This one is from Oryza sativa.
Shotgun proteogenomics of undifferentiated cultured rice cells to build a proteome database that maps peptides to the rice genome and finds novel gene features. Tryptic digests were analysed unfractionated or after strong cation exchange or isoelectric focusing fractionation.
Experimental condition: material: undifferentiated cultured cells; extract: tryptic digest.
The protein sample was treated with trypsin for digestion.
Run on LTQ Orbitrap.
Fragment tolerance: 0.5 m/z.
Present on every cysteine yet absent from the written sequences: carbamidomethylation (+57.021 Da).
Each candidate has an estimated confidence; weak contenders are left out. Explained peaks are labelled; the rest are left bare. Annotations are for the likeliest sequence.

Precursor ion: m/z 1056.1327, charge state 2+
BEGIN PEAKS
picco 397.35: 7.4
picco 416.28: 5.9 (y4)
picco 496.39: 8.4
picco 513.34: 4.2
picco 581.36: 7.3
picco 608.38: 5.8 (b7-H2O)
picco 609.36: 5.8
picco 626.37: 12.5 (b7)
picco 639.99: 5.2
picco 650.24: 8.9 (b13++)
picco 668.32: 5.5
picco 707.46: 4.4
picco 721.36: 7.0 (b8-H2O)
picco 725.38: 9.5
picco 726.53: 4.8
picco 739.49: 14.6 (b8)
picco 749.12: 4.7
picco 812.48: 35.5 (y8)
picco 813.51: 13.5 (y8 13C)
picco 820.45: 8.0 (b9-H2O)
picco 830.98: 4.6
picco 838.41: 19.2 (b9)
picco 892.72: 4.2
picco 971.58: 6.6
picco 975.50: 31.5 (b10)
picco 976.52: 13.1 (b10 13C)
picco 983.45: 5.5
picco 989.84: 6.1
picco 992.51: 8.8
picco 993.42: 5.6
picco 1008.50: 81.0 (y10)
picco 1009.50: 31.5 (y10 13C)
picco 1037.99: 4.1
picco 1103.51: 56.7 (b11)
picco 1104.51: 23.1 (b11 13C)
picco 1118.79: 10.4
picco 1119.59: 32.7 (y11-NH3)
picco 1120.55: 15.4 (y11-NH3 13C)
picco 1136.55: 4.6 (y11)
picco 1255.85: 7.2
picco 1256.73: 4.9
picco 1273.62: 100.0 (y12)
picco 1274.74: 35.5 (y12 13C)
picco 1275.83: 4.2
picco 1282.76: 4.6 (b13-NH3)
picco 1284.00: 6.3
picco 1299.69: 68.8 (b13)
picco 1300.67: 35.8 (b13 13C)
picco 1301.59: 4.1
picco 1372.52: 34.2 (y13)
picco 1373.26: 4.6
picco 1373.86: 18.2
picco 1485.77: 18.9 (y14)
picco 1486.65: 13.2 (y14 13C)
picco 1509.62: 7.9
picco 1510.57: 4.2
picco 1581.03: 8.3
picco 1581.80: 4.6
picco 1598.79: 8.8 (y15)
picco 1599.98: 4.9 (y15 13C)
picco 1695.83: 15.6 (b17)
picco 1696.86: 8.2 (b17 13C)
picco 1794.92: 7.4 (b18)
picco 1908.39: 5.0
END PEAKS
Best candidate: VASAALLLVHQPVPLADVLGK - 99%
PTMs: none; Chemical formula: C98H167N25O26; Theoretical neutral mass: 2110.2514 Da; Precursor error: -0.3 ppm; Matched intensity: 79%; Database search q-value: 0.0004; Measured neutral mass: 2110.251 Da